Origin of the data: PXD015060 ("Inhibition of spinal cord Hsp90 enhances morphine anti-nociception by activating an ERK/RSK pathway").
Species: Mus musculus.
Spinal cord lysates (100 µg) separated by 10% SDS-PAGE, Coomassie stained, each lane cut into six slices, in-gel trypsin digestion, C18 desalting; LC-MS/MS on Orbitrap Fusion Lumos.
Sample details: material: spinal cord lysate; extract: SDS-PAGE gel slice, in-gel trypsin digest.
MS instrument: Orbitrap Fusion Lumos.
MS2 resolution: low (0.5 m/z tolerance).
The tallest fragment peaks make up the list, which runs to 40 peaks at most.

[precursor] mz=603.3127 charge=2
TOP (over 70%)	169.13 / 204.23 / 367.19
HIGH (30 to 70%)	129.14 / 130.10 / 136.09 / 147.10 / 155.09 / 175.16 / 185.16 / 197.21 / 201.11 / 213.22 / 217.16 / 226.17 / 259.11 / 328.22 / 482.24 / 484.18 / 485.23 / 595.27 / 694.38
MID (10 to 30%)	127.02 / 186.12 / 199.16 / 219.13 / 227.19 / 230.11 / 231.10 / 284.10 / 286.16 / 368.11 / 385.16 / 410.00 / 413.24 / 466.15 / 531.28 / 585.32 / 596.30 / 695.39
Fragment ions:
- y1 +K, 147.10
- y2 +G, 204.23
- y3 +Y, 367.19
- y4 +D, 482.24
- y5 +I, 595.27
- y6 +V, 694.38
- b2 +[Dehydrated]-EF, 259.11
- b4 +GP, 413.24
- y1-H2O, 129.14
- a4, 385.16
- immonium Y, 136.09
- y3 M+1, 368.11
- y5 M+1, 596.30
- y6 M+1, 695.39
Candidate peptides: {"[Dehydrated]-EFGPVVIDYGK": "99%"}
Modifications: dehydration on the N-terminus
Theoretical neutral mass: 1204.6128 Da
Intensity explained: 41%
Cleavages seen: 8 of 10
Protein's organism: Mus musculus
Neutral mass: 1204.611 Da
Order not shown by the fragments: E1-F2, G3-P4